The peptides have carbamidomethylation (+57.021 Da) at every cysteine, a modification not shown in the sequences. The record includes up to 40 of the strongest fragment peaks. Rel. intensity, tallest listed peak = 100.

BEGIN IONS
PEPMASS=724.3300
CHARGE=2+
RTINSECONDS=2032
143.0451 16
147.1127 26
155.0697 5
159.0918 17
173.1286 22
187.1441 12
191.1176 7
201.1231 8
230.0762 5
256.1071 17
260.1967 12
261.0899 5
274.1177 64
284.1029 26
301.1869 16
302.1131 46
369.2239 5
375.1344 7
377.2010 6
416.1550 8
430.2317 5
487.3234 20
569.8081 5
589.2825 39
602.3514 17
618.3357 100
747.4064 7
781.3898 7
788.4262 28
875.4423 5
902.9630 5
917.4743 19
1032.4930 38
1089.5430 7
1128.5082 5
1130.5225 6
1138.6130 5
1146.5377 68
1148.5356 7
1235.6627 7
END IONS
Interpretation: N(+0.98)WNDEWDNLIK 99%
Modifications: deamidation on N1
Monoisotopic mass: 1446.6416 Da
Share of listed intensity explained: 54%
Protein: Tumor necrosis factor alpha-induced protein 3 (TNFAIP3, P21580)
Position in protein: 163-173
Protein's organism: Homo sapiens
Observed mass: 1446.645 Da
Residues whose order the peaks leave open: N1-W2, N8-L9
Fragment assignments: 147.1127 y1, 159.0918 immonium W, 230.0762 internal ND, 260.1967 y2, 274.1177 a2, 284.1029 b2-18, 302.1131 b2, 416.1550 b3, 487.3234 y4, 602.3514 y5, 788.4262 y6, 917.4743 y7, 1032.4930 y8, 1146.5377 y9

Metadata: Taxon: Homo sapiens. Experimental condition: strain: HEK293T; material: virus-like particles; genotype: GAG-A20 (TNFAIP3) bait. The digesting enzyme was trypsin. Method used for fragmentation: HCD.